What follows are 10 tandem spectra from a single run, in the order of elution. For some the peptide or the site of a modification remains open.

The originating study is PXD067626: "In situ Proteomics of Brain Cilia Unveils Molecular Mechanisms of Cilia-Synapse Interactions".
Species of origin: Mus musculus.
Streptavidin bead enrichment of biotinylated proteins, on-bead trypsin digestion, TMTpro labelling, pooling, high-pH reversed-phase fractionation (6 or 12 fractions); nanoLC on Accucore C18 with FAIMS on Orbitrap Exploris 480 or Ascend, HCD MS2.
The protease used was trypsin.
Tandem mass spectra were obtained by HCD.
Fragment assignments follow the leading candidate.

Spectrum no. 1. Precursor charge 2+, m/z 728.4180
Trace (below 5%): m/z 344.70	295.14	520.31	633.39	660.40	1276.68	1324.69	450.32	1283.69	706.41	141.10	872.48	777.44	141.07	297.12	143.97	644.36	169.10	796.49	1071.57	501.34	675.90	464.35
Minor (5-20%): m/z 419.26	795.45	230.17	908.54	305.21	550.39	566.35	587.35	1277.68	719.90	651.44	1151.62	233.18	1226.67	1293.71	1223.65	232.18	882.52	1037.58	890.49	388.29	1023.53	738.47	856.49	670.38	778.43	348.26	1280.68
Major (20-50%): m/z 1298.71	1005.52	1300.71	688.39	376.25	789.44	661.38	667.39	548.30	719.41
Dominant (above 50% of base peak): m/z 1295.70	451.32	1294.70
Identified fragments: 451.32 [y1 +K(tmtpro)], 566.35 [y2 +D], 667.39 [y3 +T], 795.45 [y4 +Q], 908.54 [y5 +L], 1037.58 [y6 +E], 419.26 [b1 +(tmtpro)-N], 548.30 [b2 +E], 661.38 [b3 +L], 789.44 [b4 +Q], 890.49 [b5 +T], 1005.52 [b6 +D], 777.44 [y4-18], 778.43 [y4-17], 872.48 [b5-18], 520.31 [a2], 633.39 [a3], 719.41 [parent-18^2+], 719.90 [parent-17^2+], 305.21 [tag ion]
Peptide candidates:
* (tmtpro)-NELQTDK(tmtpro) (near certain)
Error: -0.8 ppm
Intensity explained: 40%
Backbone bonds with an ion: 6 of 6
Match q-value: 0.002

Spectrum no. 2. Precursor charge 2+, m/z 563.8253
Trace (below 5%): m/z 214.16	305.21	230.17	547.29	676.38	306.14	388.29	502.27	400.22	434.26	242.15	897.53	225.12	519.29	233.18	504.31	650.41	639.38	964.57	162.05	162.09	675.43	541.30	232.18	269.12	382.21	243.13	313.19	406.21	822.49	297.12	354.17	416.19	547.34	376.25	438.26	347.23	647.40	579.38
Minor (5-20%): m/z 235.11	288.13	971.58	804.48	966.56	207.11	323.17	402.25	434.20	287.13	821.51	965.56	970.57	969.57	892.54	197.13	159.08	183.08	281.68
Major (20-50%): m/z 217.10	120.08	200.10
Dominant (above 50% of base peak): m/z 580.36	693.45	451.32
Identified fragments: 451.32 [y1 +K(tmtpro)], 580.36 [y2 +E], 693.45 [y3 +L], 821.51 [y4 +Q], 892.54 [y5 +A], 235.11 [b2 +FS], 306.14 [b3 +A], 434.20 [b4 +Q], 547.29 [b5 +L], 675.43 [y3-18], 804.48 [y4-17], 402.25 [y4-18^2+], 438.26 [y5-17^2+], 217.10 [b2-18], 288.13 [b3-18], 416.19 [b4-18], 207.11 [a2], 406.21 [a4], 519.29 [a5], 159.08 [int. SA], 200.10 [int. AQ], 214.16 [int. QL-28], 225.12 [int. LE-18], 242.15 [int. QL], 243.13 [int. LE], 269.12 [int. SAQ-18], 287.13 [int. SAQ], 313.19 [int. AQL], 400.22 [int. SAQL], 120.08 [Imm-F], 305.21 [tag ion]
Peptide candidates:
* FSAQLEK(tmtpro) (near certain)
Error: +0.5 ppm
Intensity explained: 76%
Backbone bonds with an ion: 5 of 6
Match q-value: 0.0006

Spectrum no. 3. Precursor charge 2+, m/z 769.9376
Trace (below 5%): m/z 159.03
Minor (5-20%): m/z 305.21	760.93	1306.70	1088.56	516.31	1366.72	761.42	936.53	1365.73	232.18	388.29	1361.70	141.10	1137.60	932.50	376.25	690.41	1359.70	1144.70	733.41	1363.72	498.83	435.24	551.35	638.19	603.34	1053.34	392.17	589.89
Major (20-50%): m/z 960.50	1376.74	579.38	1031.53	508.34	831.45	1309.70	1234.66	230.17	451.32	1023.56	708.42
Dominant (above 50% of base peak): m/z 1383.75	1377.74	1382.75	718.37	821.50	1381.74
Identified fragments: 451.32 [y1 +K(tmtpro)], 508.34 [y2 +G], 579.38 [y3 +A], 708.42 [y4 +E], 821.50 [y5 +L], 936.53 [y6 +D], 1023.56 [y7 +S], 1137.60 [y8 +N], 516.31 [b2 +(tmtpro)-PN], 603.34 [b3 +S], 718.37 [b4 +D], 831.45 [b5 +L], 960.50 [b6 +E], 1031.53 [b7 +A], 1088.56 [b8 +G], 690.41 [y4-18], 932.50 [a6], 760.93 [parent-18^2+], 761.42 [parent-17^2+], 305.21 [tag ion]
Peptide candidates:
* (tmtpro)-PNSDLEAGK(tmtpro) (near certain)
Error: +0.6 ppm
Intensity explained: 45%
Backbone bonds with an ion: 8 of 8
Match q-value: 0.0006

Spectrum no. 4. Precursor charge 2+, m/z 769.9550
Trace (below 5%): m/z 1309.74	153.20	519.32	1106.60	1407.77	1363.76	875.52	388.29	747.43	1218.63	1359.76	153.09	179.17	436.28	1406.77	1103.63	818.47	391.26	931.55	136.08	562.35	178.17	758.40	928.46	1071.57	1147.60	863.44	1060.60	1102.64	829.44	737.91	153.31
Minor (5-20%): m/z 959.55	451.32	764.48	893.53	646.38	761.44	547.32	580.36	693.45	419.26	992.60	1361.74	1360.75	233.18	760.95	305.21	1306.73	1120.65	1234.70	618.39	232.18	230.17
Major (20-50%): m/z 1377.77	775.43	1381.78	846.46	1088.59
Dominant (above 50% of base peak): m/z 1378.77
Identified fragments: 451.32 [y1 +K(tmtpro)], 580.36 [y2 +E], 693.45 [y3 +L], 764.48 [y4 +A], 893.53 [y5 +E], 992.60 [y6 +V], 1120.65 [y7 +Q], 419.26 [b1 +(tmtpro)-N], 547.32 [b2 +Q], 646.38 [b3 +V], 775.43 [b4 +E], 846.46 [b5 +A], 959.55 [b6 +L], 1088.59 [b7 +E], 562.35 [y2-18], 875.52 [y5-18], 1102.64 [y7-18], 1103.63 [y7-17], 758.40 [b4-17], 829.44 [b5-17], 1071.57 [b7-17], 391.26 [a1], 519.32 [a2], 618.39 [a3], 747.43 [a4], 818.47 [a5], 931.55 [a6], 1060.60 [a7], 760.95 [parent-18^2+], 761.44 [parent-17^2+], 305.21 [tag ion]
Peptide candidates:
* (tmtpro)-NQVEALEK(tmtpro) (near certain)
Error: -0.4 ppm
Intensity explained: 53%
Backbone bonds with an ion: 7 of 7
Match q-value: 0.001

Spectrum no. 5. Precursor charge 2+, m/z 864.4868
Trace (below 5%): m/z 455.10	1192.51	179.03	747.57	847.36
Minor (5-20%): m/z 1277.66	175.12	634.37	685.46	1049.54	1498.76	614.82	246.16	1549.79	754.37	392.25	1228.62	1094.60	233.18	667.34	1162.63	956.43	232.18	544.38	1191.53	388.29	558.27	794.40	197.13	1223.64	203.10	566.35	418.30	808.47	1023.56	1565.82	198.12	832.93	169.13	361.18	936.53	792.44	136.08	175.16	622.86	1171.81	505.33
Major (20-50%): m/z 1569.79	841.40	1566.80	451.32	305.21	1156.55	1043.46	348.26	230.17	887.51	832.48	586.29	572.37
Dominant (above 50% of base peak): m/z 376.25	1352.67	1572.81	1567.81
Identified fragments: 451.32 [y1 +K(tmtpro)], 566.35 [y2 +D], 808.47 [y4 +EL], 936.53 [y5 +Q], 1023.56 [y6 +S], 1094.60 [y7 +A], 1223.64 [y8 +E], 392.25 [b1 +(tmtpro)-S], 505.33 [b2 +I], 634.37 [b3 +E], 792.44 [b5 +AS], 1049.54 [b7 +QE], 1162.63 [b8 +L], 1277.66 [b9 +D], 305.21 [tag ion]
Peptide candidates:
* (tmtpro)-SIEASQELDK(tmtpro) (very likely)
Error: -0.4 ppm
Intensity explained: 17%
Backbone bonds with an ion: 9 of 9
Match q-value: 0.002

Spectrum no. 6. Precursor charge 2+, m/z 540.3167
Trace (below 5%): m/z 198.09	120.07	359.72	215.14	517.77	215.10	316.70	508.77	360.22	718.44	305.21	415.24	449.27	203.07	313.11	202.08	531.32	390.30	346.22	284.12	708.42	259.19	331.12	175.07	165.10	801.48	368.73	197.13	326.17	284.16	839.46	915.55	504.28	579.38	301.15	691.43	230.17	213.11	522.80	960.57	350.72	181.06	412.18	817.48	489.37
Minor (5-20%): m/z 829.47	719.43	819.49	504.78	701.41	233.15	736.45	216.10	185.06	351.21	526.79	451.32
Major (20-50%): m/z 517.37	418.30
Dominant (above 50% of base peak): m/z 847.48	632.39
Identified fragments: 120.07 [y1 +T], 233.15 [y2 +I], 418.30 [b1 +(tmtpro)-L], 517.37 [b2 +V], 632.39 [b3 +D], 719.43 [b4 +S], 847.48 [b5 +Q], 960.57 [b6 +I], 215.14 [y2-18], 701.41 [b4-18], 829.47 [b5-18], 390.30 [a1], 489.37 [a2], 691.43 [a4], 819.49 [a5], 531.32 [parent-18^2+], 175.07 [int. DS-28], 185.06 [int. DS-18], 198.09 [int. SQ-18], 203.07 [int. DS], 215.10 [int. VD], 216.10 [int. SQ], 313.11 [int. DSQ-18], 331.12 [int. DSQ], 305.21 [tag ion]
Peptide candidates:
* (tmtpro)-LVDSQIT (near certain)
Error: -0.6 ppm
Intensity explained: 77%
Backbone bonds with an ion: 6 of 6
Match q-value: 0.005

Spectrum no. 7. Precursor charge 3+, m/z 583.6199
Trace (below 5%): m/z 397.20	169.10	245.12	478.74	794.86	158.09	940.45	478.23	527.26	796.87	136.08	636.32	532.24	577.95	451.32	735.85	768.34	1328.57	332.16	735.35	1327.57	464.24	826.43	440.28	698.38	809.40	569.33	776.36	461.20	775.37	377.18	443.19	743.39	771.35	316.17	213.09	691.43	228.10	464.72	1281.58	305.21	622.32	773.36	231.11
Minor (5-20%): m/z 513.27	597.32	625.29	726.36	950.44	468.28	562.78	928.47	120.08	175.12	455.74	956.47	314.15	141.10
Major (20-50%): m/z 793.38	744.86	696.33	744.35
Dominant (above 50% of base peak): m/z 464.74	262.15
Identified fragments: 175.12 [y1 +R], 262.15 [y2 +S], 377.18 [y3 +D], 478.23 [y4 +T], 625.29 [y5 +F], 696.33 [y6 +A], 793.38 [y7 +P], 397.20 [y7^2+], 1281.58 [y11], 468.28 [b1 +(tmtpro)-Y], 597.32 [b2 +E], 726.36 [b3 +E], 956.47 [b5 +MV], 158.09 [y1-17], 245.12 [y2-17], 461.20 [y4-17], 775.37 [y7-18], 776.36 [y7-17], 440.28 [a1], 569.33 [a2], 928.47 [a5], 577.95 [parent-17^3+], 141.10 [int. PA-28], 169.10 [int. PA], 316.17 [int. PAF], 532.24 [int. PAFTD], 120.08 [Imm-F], 136.08 [Imm-Y], 305.21 [tag ion]
Peptide candidates:
* (tmtpro)-YEEMVPAFTDSR (likely)

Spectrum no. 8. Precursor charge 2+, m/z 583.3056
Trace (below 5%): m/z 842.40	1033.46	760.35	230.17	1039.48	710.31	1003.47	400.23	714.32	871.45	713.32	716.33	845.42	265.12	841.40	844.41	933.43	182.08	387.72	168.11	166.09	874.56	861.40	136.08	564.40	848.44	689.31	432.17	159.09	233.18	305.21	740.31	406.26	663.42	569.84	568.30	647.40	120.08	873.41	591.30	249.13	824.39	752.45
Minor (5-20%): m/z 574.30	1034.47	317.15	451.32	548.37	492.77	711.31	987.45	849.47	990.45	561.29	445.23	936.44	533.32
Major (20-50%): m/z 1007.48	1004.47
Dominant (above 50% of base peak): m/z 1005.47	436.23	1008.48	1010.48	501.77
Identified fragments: 182.08 [y1 +Y], 432.17 [y3 +D(na)L], 689.31 [y6 +GLS], 760.35 [y7 +A], 406.26 [b1 +(tmtpro)-T], 647.40 [b4 +AGL], 871.45 [b6 +SD(na)], 574.30 [parent-18^2+], 136.08 [Imm-Y], 305.21 [tag ion]
Peptide candidates:
* (tmtpro)-TAGLSDLY, carrying a sodium ion in place of a proton (+21.982 Da) at an undetermined site (toss-up)

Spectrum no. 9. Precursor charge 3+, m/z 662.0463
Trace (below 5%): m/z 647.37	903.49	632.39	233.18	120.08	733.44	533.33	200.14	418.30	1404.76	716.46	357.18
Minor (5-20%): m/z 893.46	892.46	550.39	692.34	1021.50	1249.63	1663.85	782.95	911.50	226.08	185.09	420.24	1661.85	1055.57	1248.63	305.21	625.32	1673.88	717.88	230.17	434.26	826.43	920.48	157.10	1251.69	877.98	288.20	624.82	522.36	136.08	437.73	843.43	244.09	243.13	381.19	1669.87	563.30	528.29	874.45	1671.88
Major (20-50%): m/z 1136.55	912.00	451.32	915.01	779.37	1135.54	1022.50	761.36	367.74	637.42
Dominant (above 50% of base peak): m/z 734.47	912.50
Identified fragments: 451.32 [y1 +K(tmtpro)], 550.39 [y2 +V], 1055.57 [y6], 528.29 [y6^2+], 1251.69 [y8 +PV], 782.95 [y11^2+ +IVT], 420.24 [b1 +(tmtpro)-D], 533.33 [b2 +I], 632.39 [b3 +V], 733.44 [b4 +T], 305.21 [tag ion]
Peptide candidates:
* (tmtpro)-DIVTPVPQEEVK(tmtpro) with a sodium ion in place of a proton (+21.982 Da); the site is not settled (toss-up)

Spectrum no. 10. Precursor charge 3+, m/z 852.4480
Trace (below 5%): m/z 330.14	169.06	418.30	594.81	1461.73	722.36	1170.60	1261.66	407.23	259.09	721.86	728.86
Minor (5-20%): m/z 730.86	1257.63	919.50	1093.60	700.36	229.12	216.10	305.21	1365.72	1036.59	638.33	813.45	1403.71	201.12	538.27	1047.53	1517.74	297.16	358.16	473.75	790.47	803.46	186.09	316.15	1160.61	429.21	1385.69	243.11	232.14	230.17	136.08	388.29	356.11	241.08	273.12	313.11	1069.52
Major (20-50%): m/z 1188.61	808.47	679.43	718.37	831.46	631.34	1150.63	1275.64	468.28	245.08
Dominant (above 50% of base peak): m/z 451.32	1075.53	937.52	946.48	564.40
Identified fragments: 451.32 [y1 +K(tmtpro)], 564.40 [y2 +L], 679.43 [y3 +D], 808.47 [y4 +E], 937.52 [y5 +E], 1036.59 [y6 +V], 1093.60 [y7 +G], 1150.63 [y8 +G], 1365.72 [y10 +SQ], 468.28 [b1 +(tmtpro)-Y], 631.34 [b2 +Y], 718.37 [b3 +S], 831.46 [b4 +L], 946.48 [b5 +D], 1075.53 [b6 +E], 1188.61 [b7 +L], 1275.64 [b8 +S], 1403.71 [b9 +Q], 1517.74 [b11 +GG], 790.47 [y4-18], 919.50 [y5-18], 1261.66 [y9-17], 700.36 [b3-18], 813.45 [b4-18], 1170.60 [b7-18], 1257.63 [b8-18], 1385.69 [b9-18], 803.46 [a4], 1047.53 [a6], 1160.61 [a7], 186.09 [int. QG], 201.12 [int. SL], 216.10 [int. SQ], 229.12 [int. LD], 241.08 [int. EE-18], 243.11 [int. QGG], 245.08 [int. DE], 259.09 [int. EE], 273.12 [int. SQG], 316.15 [int. SLD], 330.14 [int. SQGG], 358.16 [int. LDE], 136.08 [Imm-Y], 305.21 [tag ion]
Peptide candidates:
* (tmtpro)-YYSLDELSQGGVEEDLK(tmtpro) via the M+2 peak (near certain)
Intensity explained: 88%
Backbone bonds with an ion: 16 of 16